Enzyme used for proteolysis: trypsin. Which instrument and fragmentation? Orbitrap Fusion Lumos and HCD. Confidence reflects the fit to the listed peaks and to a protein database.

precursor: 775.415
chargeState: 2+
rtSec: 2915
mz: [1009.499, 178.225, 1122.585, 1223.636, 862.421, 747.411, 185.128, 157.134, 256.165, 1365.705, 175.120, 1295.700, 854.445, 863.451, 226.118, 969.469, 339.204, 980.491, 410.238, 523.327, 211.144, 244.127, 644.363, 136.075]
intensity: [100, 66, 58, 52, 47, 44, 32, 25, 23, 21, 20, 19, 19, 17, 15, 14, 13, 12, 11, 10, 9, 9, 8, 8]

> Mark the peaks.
{"y1": 175.120, "y7": 747.411, "y8": 862.421, "y9": 1009.499, "y10": 1122.585, "y11": 1223.636, "y13": 1365.705, "b2": 185.128, "b3": 256.165, "b5-H2O": 410.238, "b6-H2O": 523.327, "a2": 157.134}

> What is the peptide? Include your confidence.
- ALAATLFDSEASVVR | secure

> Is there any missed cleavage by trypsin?
No missed cleavages.

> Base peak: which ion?
Ion y9 is the peak at m/z 1009.499: the last 9 residues (FDSEASVVR), charge 1+.

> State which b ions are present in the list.
b2 and b3.

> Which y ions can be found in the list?
y1, y7, y8, y9, y10, y11 and y13.